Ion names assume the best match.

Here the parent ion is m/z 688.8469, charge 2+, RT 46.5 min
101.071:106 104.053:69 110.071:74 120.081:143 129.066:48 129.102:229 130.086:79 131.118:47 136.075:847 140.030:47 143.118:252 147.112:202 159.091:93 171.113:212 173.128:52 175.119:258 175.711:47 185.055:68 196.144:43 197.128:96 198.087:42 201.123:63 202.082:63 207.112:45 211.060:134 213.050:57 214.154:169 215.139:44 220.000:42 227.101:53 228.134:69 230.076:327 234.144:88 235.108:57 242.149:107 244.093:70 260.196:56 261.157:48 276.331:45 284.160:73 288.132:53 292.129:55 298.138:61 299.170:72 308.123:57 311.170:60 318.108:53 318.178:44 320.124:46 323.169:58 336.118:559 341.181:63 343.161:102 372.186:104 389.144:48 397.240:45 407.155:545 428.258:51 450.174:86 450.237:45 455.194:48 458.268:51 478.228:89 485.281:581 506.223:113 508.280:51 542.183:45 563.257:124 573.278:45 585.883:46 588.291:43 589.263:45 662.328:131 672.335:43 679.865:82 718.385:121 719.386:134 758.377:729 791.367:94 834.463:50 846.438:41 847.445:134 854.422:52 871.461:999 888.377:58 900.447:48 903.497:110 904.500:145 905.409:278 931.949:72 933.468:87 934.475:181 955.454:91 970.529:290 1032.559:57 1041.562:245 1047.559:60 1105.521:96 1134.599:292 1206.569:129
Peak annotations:
175.12: y1
428.26: y4
485.28: y5
758.38: y8
871.46: y9
970.53: y10
1041.56: y11
336.12: b3
407.16: b4
506.22: b5
318.11: b3-H2O
389.14: b4-H2O
672.34: b7-H2O
308.12: a3
478.23: a5
143.12: internal-AV-CO
171.11: internal-AV
207.11: internal-YA-CO
235.11: internal-YA
292.13: internal-GYA
311.17: internal-GPGV
136.08: Y immonium
Peptide: DGYAVLASDGPGVR, probability 0.99
PTMs: none
Chemical formula: C59H93N17O21
Calculated monoisotopic mass: 1375.6732 Da
Matched intensity: 48%
Bond coverage: 7 of 13
Protein: Gephyrin-like (LOC116294904, A0A6P8I0P5)
Measured neutral mass: 1375.679 Da
Stretches of unproven order: D1-Y3, A7-D9, P11-V13

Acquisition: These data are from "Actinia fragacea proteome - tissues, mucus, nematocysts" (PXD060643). Sample species: Actinia fragacea. Sample details: material: nematocysts; extract: SDT buffer protein extract, trypsin digest. The proteins underwent trypsin digestion. The spectra were recorded on Q Exactive HF.